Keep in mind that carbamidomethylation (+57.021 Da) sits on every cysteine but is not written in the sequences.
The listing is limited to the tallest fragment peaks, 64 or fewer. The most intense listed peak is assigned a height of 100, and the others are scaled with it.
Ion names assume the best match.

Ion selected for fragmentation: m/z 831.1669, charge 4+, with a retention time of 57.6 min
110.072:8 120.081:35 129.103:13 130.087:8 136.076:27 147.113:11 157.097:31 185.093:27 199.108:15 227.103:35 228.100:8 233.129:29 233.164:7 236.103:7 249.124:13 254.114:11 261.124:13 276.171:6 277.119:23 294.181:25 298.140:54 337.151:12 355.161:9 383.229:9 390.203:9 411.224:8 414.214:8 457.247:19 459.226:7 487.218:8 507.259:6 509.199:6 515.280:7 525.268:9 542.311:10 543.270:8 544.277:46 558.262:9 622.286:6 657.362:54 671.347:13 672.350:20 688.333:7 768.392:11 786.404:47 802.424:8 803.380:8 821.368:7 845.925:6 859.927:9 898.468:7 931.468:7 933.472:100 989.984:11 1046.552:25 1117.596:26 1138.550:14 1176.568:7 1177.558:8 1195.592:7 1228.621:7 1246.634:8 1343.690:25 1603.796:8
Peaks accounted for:
mz,ion
147.113,y1+ +K
294.181,y2+ +F
457.247,y3+ +Y
544.277,y4+ +S
657.362,y5+ +I
786.404,y6+ +E
933.472,y7+ +F
1046.552,y8+ +I
1117.596,y9+ +A
1246.634,y10+ +E
1343.690,y11+ +P
672.350,y11++
1603.796,y13+ +PY
185.093,b2+ +SP
821.368,b8+
803.380,b14++
859.927,b15++ +L
989.984,b17++ +PY
1138.550,b20++ +PEA
129.103,y1-H2O+
130.087,y1-NH3+
276.171,y2-H2O+
768.392,y6-H2O+
1228.621,y10-H2O+
254.114,b3-H2O+
355.161,b4-H2O+
525.268,b6-H2O+
688.333,b7-H2O+
157.097,a2+
199.108,internal PE-CO
227.103,internal PE
233.129,internal PY-CO
249.124,internal FE-CO
261.124,internal PY
277.119,internal FE
298.140,internal PEA
390.203,internal IFE
411.224,internal PEAI
414.214,internal YHL
487.218,internal PYPE
542.311,internal KYHL
110.072,Imm-H
120.081,Imm-F
136.076,Imm-Y
Shortlist:
- SPSTGLYDNLEKYHLPYPEAIFEISYFK 99%
Molecular formula: C158H225N33O46
Calculated monoisotopic mass: 3320.6281 Da
Mass error: +3.1 ppm
Bonds covered: 15 of 27
Protein match: NAD-dependent protein deacetylase sirtuin-2 (SIRT2, Q8IXJ6)
Residues: 98-125
Species: Homo sapiens
Neutral mass: 3320.638 Da

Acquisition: The sample was sourced from Homo sapiens. Cleaved with trypsin. The spectra were recorded with HCD fragmentation.